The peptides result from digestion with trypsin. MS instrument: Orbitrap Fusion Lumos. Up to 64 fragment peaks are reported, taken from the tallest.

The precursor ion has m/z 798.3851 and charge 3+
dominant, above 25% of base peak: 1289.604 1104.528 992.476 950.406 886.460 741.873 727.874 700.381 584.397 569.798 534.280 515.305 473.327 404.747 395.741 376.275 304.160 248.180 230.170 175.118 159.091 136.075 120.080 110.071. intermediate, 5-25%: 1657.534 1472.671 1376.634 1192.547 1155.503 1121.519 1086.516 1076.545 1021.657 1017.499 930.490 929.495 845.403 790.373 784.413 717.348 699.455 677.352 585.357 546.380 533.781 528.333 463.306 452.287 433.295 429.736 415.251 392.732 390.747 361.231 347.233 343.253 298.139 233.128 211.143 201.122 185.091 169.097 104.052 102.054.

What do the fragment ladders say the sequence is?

From precursor m/z 798.3851 and charge 3+, the neutral mass comes to 2392.133 Da.

The y ladder begins at 19.018 (water plus a proton) and is read from the C-terminus:
y1 175.118: +156.100 = R
y2 304.160: +129.042 = E
y? 717.348: +413.188 = unidentified residues
y? 845.403: +128.055 = Q
y? 992.476: +147.073 = F
y? 1121.519: +129.043 = E
y? 1192.547: +71.028 = A
y? 1289.604: +97.057 = P
y? 1376.634: +87.030 = S
Gap from the last y ion to MH+: 1016.51 = unidentified residues

Reading the b ions from the N-terminus, with a proton (1.007) as the start:
b2 415.251: +414.244 = tentatively A + N, or G + Q, after taking off the terminal +229.16, order unknown
b3 528.333: +113.082 = L/I
b4 585.357: +57.024 = G
b5 700.381: +115.024 = perhaps D
b6 886.460: +186.079 = W
b7 1017.499: +131.039 = M
b8 1104.528: +87.029 = S

So far the sequence reads {414.244}LG{115.024}WMSPAEFQ{413.188}ER, with masses in place of the unread parts. I and L are not distinguished.

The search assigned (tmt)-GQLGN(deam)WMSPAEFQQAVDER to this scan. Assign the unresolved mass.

414.244 = (tmt)-GQ (calculated 414.243)
115.024 = N(deam) (calculated 115.027)
413.188 = QAVD (calculated 413.191)
Whole peptide: calculated 2392.132 Da, measured 2392.133.

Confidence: 99%
Ions assigned:
- 102.054: Imm-E
- 104.052: Imm-M
- 120.080: Imm-F
- 159.091: Imm-W
- 175.118: y1
- 230.170: tag ion
- 298.139: internal-PAE
- 304.160: y2
- 415.251: b2
- 528.333: b3
- 585.357: b4
- 700.381: b5
- 717.348: y6
- 845.403: y7
- 886.460: b6
- 992.476: y8
- 1017.499: b7
- 1086.516: b8-H2O
- 1104.528: b8
- 1121.519: y9
- 1192.547: y10
- 1289.604: y11
- 1376.634: y12